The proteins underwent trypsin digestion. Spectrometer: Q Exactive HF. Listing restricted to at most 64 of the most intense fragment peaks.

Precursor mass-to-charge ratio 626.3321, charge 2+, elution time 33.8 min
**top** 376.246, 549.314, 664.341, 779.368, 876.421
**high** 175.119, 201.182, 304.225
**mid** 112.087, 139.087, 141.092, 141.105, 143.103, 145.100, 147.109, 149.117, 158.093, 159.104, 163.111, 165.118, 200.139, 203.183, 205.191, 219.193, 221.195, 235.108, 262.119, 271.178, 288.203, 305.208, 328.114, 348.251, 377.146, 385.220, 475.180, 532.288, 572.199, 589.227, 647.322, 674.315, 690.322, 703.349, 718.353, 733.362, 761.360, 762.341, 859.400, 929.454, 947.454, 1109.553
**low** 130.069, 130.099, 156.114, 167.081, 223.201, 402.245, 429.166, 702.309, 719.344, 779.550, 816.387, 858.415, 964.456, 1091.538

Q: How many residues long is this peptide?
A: A total of 8 residues.

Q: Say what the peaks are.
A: 175.119 is y1 +R; 288.203 is y2 +L; 402.245 is y3 +N; 549.314 is y4 +F; 664.341 is y5 +D; 779.368 is y6 +N[Deamidated]; 876.421 is y7 +P; 376.246 is b1 +[iTRAQ8plex]-A; 703.349 is b4 +PN[Deamidated]D; 158.093 is y1-NH3; 271.178 is y2-NH3; 385.220 is y3-NH3; 532.288 is y4-NH3; 761.360 is y6-H2O; 762.341 is y6-NH3; 858.415 is y7-H2O; 859.400 is y7-NH3; 348.251 is a1; 262.119 is int. FN; 328.114 is int. PN[Deamidated]D; 377.146 is int. DFN; 475.180 is int. PN[Deamidated]DF; 589.227 is int. PN[Deamidated]DFN; 702.309 is int. PN[Deamidated]DFNL; 112.087 is immonium R-NH3

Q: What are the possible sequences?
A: [iTRAQ8plex]-APN[Deamidated]DFNLR, firm

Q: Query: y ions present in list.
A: y1, y2, y3, y4, y5, y6 and y7.

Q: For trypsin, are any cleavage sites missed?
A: Zero.

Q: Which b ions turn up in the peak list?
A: b1 and b4.